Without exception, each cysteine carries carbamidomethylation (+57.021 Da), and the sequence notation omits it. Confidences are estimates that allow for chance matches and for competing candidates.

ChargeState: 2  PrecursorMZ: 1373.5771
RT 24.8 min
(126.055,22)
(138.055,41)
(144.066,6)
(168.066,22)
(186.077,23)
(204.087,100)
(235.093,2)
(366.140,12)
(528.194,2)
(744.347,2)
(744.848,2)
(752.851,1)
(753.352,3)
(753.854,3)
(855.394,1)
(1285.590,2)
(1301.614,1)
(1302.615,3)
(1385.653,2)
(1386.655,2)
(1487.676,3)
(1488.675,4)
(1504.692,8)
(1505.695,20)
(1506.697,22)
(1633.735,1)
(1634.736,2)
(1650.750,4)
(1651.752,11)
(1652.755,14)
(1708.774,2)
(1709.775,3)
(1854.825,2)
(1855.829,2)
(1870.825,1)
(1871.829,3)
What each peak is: no ion series assigned
Top candidate: no peptide assigned
Neutral mass: 2745.140 Da

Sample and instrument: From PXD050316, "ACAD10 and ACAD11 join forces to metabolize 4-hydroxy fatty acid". Material from Homo sapiens was analysed. The sample: material: cell lysate affinity pull-down; extract: anti-HA pull-down. Proteins were subjected to digestion with Glu-C. The peptide ions were fragmented by HCD; the mass spectrometer was Orbitrap Fusion Lumos.